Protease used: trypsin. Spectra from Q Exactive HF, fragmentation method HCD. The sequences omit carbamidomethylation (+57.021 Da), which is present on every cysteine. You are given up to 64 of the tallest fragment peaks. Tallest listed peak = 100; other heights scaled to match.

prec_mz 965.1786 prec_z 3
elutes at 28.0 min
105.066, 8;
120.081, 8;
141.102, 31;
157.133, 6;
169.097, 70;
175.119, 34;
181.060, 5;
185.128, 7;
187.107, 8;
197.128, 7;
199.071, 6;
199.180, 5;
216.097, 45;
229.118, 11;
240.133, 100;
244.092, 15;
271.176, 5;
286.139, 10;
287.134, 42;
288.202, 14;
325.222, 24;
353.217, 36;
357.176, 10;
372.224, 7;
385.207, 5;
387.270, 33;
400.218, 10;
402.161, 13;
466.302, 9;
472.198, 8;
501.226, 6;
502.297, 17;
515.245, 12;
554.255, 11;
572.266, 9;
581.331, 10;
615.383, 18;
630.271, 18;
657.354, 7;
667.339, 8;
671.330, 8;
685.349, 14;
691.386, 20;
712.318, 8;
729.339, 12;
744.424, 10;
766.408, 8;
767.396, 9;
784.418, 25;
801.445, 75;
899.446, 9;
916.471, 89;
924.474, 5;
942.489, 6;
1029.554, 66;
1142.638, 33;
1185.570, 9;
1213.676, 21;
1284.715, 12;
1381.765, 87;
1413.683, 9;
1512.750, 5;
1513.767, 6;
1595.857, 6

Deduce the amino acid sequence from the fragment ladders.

The precursor ion (m/z 965.1786, charge 3+) has a neutral mass of 2892.514 Da.

Stepping through the y ions from the C-terminus, beginning from water plus a proton (19.018):
y1 175.119: +156.101 = R
y2 288.202: +113.083 = L/I
y3 387.270: +99.068 = V
y4 502.297: +115.027 = D
y5 615.383: +113.086 = L/I
y6 744.424: +129.041 = E
y7 801.445: +57.021 = G
y8 916.471: +115.026 = D
y9 1029.554: +113.083 = L/I
y10 1142.638: +113.084 = L/I
y11 1213.676: +71.038 = A
y12 1284.715: +71.039 = A
y13 1381.765: +97.050 = P
y15 1595.857: +214.092 = a gap (could be D + V, in either order)
Spacing between the final y ion and MH+: 1297.66 = an unread stretch

For the b series, read from the N-terminus and start from a proton (1.007):
b2 216.097: +215.090 = a gap (could be N + T, or Q + S, in either order)
b3 287.134: +71.037 = A
b4 400.218: +113.084 = L/I
b5 515.245: +115.027 = D
b6 572.266: +57.021 = G
b7 685.349: +113.083 = L/I
b8 784.418: +99.069 = V
b10 942.489: +158.071 = a gap (could be A + S, or G + T, in either order)
b12 1185.570: +243.081 = a gap (could be D + Q, or E + N, or G + W, in either order)
b14 1413.683: +228.113 = a gap (could be D + L/I, or E + V, or M + P, in either order)
b15 1512.750: +99.067 = V

Joining the ladders at b 1185.570 and y 1595.857: 113.10 = L/I
Joining the ladders at b 1413.683 and y 1595.857: 115.01 = D

From these steps alone: <gap 215.090>ALDGLV<gap 158.071><gap 243.081>LDVPAALLDGELDVLR. Each L may be isoleucine.

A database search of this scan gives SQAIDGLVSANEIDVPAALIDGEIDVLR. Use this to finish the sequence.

215.090: SQ, 215.091 by calculation
158.071: SA, 158.069 by calculation
243.081: NE, 243.086 by calculation
Total: 2892.508 Da calculated, 2892.514 Da from the precursor.

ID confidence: very strong, 99%
Annotation:
mz,ion
240.133,int PAA
916.471,y8
1381.765,y13
801.445,y7
169.097,int PA
1029.554,y9
216.097,b2
287.134,b3
353.217,int PAAL
175.119,y1
387.270,y3
1142.638,y10
141.102,int PA-CO
784.418,b8
1213.676,y11
691.386,y13^2+
615.383,y5
502.297,y4
244.092,int NE
288.202,y2
685.349,b7
402.161,int SANE
515.245,b5
1284.715,y12
229.118,int ID
554.255,b6-H2O
357.176,int NEI
581.331,int PAALID
286.139,int IDG
744.424,y6
400.218,b4
466.302,int PAALI
899.446,y8-NH3
1185.570,b12
1413.683,b14
767.396,b8-NH3
572.266,b6
667.339,b7-H2O
766.408,b8-H2O
187.107,int VS
185.128,int AI
372.224,a4
197.128,int VP
657.354,a7
1595.857,y15
157.133,int AI-CO
942.489,b10
199.071,b2-NH3
385.207,int DGLV
271.176,y2-NH3
1512.750,b15
924.474,b10-H2O